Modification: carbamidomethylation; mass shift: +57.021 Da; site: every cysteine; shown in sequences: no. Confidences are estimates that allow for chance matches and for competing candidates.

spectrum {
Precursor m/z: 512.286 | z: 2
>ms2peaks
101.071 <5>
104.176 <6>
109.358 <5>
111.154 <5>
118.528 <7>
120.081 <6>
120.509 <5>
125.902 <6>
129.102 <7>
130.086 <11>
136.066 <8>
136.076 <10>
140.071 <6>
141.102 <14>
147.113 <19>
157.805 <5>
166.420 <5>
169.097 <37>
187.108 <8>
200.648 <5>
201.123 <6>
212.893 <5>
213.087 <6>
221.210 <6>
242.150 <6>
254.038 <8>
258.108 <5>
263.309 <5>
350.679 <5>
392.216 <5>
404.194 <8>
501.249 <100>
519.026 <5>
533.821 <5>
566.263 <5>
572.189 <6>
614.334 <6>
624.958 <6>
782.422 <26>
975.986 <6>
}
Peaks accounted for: 147.113 is y1+ +K; 404.194 is y3+ +PC; 501.249 is y4+ +P; 614.334 is y5+ +L; 782.422 is y7+ +PA; 242.150 is b3+ +GAI; 129.102 is y1-H2O+; 130.086 is y1-NH3+; 101.071 is a2+; 141.102 is internal PA-CO; 169.097 is internal PA
Peptide: GAIPALPPCK
Estimated confidence: 0.99
PTMs: only the fixed ones
Bond coverage: 5 of 9
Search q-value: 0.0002
Source protein: Mitochondrial-processing peptidase subunit beta (Pmpcb, Q9CXT8)
Position in protein: 269-278
Organism: Mus musculus
Precursor neutral mass: 1022.557 Da
Order not shown by the fragments: G1-I3, P4-A5, P8-C9

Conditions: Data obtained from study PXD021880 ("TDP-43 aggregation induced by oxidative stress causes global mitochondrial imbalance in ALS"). The sample was sourced from Mus musculus. Proteolytic enzyme: trypsin. Acquisition was done on Q Exactive HF. Processing: isotope clusters collapsed and converted to charge 1; other peaks left as measured.